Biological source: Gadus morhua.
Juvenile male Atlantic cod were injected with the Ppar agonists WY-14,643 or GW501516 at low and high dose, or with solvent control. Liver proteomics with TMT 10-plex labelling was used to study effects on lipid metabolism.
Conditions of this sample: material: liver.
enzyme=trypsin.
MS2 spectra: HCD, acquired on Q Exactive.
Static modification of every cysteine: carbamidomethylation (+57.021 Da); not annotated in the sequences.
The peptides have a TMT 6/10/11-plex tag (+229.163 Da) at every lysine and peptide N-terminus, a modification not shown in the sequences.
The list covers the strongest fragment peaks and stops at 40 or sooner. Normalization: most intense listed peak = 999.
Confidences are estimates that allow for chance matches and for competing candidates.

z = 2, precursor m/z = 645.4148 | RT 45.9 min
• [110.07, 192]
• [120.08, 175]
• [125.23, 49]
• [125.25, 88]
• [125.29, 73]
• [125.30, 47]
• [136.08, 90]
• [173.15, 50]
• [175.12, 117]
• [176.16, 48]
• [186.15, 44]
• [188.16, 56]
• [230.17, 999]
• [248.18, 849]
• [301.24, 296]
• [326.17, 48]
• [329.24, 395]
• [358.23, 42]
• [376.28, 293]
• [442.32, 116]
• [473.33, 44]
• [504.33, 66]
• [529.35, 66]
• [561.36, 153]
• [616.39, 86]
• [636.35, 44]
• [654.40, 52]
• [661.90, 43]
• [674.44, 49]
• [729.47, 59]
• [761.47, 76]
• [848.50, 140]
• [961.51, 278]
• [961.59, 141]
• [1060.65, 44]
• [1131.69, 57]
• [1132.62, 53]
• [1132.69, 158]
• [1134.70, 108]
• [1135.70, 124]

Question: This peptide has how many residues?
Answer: It contains 8 residues.

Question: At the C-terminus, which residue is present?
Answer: Lysine, i.e. K.

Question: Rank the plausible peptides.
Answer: VISSIGQK
Match probability: 0.99

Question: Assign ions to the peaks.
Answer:
376.28: y(1)
504.33: y(2)
561.36: y(3)
674.44: y(4)
761.47: y(5)
848.50: y(6)
961.59: y(7)
329.24: b(1)
442.32: b(2)
529.35: b(3)
616.39: b(4)
729.47: b(5)
301.24: a(1)
230.17: cleaved tag